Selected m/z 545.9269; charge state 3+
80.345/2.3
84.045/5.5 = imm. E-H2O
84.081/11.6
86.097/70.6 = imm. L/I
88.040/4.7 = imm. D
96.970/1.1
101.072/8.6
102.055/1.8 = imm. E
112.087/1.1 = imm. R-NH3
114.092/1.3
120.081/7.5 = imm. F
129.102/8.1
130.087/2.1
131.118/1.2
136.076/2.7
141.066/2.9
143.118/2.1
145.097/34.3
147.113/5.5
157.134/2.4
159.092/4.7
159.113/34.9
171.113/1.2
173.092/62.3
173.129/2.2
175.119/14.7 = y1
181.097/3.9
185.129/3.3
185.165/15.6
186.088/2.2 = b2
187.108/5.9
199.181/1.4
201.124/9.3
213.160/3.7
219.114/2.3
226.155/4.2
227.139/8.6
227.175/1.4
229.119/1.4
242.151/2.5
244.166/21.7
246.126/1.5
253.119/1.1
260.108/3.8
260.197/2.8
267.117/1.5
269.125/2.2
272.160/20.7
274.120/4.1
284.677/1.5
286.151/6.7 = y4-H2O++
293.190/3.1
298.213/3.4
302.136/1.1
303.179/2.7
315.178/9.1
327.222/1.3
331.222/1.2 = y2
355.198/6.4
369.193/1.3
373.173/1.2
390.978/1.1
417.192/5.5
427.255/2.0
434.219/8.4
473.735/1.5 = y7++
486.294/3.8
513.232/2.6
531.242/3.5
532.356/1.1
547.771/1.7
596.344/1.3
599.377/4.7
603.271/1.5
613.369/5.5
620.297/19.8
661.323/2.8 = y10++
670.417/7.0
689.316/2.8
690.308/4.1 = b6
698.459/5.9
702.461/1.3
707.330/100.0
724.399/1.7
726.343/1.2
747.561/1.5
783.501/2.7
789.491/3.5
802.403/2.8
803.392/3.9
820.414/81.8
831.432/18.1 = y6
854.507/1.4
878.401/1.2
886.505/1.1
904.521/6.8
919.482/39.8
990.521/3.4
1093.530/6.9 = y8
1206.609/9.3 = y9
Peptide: NAEDIFDLEEERR
P(correct): 99%
Error: +3.2 ppm | Share of listed intensity explained: 19% | Order not fixed by the main ion series: N1-A2, L8-E11
Likely also present: TAVISWMQR [z=2] - b2 at 173.092 | b3 at 272.160 | y2 at 303.179 | y3 at 434.219 | y4 at 620.297 | y5 at 707.330 | y6 at 820.414 | y7 at 919.482 | y8 at 990.521

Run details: Proteins were digested with trypsin. The instrument was Q Exactive.